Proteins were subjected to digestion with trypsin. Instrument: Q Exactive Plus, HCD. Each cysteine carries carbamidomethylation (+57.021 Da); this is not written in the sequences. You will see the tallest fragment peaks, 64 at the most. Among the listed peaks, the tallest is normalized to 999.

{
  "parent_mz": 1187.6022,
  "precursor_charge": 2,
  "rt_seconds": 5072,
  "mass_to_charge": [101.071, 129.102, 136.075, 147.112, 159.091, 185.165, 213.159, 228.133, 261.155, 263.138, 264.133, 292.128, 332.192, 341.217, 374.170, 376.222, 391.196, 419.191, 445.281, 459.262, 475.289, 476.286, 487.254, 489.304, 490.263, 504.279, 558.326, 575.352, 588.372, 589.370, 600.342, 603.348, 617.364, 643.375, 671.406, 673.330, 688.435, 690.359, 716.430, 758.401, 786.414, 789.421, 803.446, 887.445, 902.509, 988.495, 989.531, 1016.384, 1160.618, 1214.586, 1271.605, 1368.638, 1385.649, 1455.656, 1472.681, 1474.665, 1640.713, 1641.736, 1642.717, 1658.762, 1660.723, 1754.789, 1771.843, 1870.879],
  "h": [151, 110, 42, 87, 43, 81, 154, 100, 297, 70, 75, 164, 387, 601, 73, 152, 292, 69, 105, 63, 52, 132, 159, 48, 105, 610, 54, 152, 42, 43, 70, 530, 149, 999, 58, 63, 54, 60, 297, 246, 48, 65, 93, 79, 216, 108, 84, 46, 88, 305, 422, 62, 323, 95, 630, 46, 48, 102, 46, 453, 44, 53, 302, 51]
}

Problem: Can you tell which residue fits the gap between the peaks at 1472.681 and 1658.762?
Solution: Gap of 186.081 observed, consistent with residue mass 186.079 for tryptophan (W).

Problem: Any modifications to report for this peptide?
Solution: No, none.

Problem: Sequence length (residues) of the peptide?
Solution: Residues: 21.

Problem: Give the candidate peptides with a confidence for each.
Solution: {"LVQYVLWSNGPETEDPTLANK": "confident"}

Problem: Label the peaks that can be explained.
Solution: 101.071 (immonium Q), 129.102 (y1-H2O), 136.075 (immonium Y), 147.112 (y1), 159.091 (immonium W), 185.165 (a2), 213.159 (b2), 228.133 (internal VQ), 261.155 (y2), 263.138 (internal YV), 264.133 (internal QY-CO), 292.128 (internal QY), 332.192 (y3), 341.217 (b3), 376.222 (internal YVL), 391.196 (internal VQY), 476.286 (a4), 487.254 (b4-NH3), 490.263 (internal VQYV), 504.279 (b4), 575.352 (a5), 603.348 (b5), 643.375 (y6), 688.435 (a6), 716.430 (b6), 758.401 (y7), 887.445 (y8), 902.509 (b7), 988.495 (y9), 1214.586 (y11), 1271.605 (y12), 1385.649 (y13), 1455.656 (y14-NH3), 1472.681 (y14), 1641.736 (y15-NH3), 1658.762 (y15), 1771.843 (y16)

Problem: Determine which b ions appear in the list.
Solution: b2, b3, b4, b5, b6 and b7.

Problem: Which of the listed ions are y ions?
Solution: y1, y2, y3, y6, y7, y8, y9, y11, y12, y13, y14, y15 and y16.